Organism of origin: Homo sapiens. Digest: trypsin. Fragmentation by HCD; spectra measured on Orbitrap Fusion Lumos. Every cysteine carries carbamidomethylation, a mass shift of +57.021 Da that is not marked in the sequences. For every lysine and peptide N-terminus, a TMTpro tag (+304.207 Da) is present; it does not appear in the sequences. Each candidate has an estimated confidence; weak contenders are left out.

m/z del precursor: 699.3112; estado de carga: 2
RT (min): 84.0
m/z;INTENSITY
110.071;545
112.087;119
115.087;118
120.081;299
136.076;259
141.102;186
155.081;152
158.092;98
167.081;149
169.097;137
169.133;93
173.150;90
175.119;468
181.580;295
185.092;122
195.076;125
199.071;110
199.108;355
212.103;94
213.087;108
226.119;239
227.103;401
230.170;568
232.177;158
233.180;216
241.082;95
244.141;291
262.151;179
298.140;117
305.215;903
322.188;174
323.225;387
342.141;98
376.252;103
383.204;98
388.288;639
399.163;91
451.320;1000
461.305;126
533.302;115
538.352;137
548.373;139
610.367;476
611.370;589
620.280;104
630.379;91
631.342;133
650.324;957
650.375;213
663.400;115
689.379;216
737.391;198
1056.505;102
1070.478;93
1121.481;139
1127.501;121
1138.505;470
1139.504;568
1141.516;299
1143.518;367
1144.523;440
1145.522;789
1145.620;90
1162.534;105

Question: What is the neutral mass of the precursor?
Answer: The expression (m/z − 1.00728) × 2 evaluates to 1396.608 Da.

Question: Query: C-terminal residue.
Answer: R = arginine.

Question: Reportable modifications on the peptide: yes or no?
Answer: Yes, specifically phosphorylation on S9.

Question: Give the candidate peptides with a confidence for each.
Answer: GGNFGFGDS[+79.9663]R (confidence 99%)

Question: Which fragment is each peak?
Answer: p-H3PO4++ 650.324, intact tag 305.215, y1 175.119, F immonium 120.081, y2-H3PO4 244.141, b5 737.391, R-NH3 immonium 112.087, b3 533.302, y6-H3PO4 620.280, b8 1056.505, y1-NH3 158.092